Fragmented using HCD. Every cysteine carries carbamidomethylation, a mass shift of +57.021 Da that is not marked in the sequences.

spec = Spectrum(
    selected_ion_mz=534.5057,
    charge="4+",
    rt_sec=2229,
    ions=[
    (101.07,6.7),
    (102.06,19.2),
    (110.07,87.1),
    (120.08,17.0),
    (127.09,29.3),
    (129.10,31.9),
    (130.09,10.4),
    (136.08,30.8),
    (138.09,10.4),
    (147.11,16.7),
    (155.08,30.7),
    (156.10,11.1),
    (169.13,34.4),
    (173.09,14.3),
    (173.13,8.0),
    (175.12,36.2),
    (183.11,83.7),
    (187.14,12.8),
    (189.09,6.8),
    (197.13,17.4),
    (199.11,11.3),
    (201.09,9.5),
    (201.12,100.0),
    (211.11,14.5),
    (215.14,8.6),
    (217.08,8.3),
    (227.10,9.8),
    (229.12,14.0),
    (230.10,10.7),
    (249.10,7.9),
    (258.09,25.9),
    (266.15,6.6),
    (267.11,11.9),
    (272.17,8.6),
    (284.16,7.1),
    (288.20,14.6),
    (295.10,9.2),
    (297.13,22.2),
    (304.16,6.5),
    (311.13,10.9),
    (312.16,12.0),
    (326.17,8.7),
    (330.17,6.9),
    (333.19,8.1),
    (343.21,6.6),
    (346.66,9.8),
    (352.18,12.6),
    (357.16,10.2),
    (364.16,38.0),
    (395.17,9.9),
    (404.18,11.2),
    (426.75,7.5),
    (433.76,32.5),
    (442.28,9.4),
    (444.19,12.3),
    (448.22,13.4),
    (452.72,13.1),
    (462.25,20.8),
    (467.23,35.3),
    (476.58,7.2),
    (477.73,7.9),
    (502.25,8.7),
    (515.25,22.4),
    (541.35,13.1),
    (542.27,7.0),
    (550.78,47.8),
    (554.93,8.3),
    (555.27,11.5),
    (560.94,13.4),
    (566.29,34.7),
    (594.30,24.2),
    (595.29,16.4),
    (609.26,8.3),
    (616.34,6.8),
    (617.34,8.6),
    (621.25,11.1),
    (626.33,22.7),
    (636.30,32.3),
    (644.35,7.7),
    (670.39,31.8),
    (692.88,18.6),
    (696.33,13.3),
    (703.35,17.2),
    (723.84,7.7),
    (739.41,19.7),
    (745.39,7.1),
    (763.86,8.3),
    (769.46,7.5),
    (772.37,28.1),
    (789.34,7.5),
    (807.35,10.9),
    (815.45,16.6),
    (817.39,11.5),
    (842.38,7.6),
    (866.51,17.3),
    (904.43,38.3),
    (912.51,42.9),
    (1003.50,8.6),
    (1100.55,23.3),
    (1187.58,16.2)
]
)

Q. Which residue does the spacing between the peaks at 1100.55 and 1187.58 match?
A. Observed difference: 87.03. Matching residue: serine (S). Residue mass: 87.03.

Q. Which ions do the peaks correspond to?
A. {"y1 +R": 175.12, "y2 +E": 304.16, "y3 +Y": 467.23, "y4 +V": 566.29, "y5 +H": 703.35, "y5 2+": 352.18, "y6 +N": 817.39, "y7 +S": 904.43, "y7 2+": 452.72, "y8 +V": 1003.50, "y8 2+": 502.25, "y9 +P": 1100.55, "y9 2+": 550.78, "y10 +S": 1187.58, "y10 2+": 594.30, "y12 2+ +CV": 723.84, "y13 2+ +P": 772.37, "y13 3+": 515.25, "y14 3+ +H": 560.94, "y16 3+ +PE": 636.30, "b2 +EV": 229.12, "b3 +P": 326.17, "y9-NH3 2+": 542.27, "y13-NH3 2+": 763.86, "b2-H2O": 211.11, "a1": 102.06, "a2": 201.12, "int(VP-CO)": 169.13, "int(VP)": 197.13, "int(PE-CO)": 199.11, "int(PE)": 227.10, "int(PC-CO)": 230.10, "int(EH-H2O)": 249.10, "int(PC)": 258.09, "int(VSP-H2O)": 266.15, "int(EH)": 267.11, "int(VSP)": 284.16, "int(PCV)": 357.16, "int(PEH)": 364.16, "int(PCVS)": 444.19, "int(PEHPC)": 621.25, "Imm-H": 110.07, "Imm-Y": 136.08}

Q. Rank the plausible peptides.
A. EVPEHPCVSPVSNHVYER (99%)

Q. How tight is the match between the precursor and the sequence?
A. By calculation the m/z is 534.5048, which means an error of +1.6 ppm.